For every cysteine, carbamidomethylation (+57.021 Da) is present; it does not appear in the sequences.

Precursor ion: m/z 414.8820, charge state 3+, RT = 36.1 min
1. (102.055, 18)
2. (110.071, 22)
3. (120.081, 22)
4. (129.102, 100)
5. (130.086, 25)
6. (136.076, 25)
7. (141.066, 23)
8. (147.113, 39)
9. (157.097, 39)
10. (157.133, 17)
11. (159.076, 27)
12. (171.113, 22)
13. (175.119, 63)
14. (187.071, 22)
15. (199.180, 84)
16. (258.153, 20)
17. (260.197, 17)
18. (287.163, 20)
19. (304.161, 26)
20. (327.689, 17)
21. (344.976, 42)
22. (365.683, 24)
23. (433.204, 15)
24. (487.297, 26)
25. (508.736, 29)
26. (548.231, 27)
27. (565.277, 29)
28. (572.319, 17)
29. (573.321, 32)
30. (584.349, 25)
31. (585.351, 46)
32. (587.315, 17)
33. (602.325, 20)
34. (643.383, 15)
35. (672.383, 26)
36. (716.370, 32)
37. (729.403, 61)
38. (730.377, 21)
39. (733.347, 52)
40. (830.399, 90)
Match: IIGEPGKDEER
Conf.: confident
Precursor mass error: -0.8 ppm
Intensity explained: 33%
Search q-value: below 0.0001
Precursor neutral mass: 1241.624 Da
Order not fixed by the main ion series: G3-E4, G6-K7
Ion assignments:
830.40 → y7
199.18 → a2
175.12 → y1
733.35 → y6
565.28 → y10(2+)
508.74 → y9(2+)
548.23 → y4
304.16 → y2
102.06 → imm. E
433.20 → y3

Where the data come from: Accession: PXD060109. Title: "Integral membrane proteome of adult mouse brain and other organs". This one is from Mus musculus. Conditions of this sample: genotype: wild type; material: spleen; extract: integral membrane fraction (carbonate-extracted); time: adult. The peptides result from digestion with trypsin.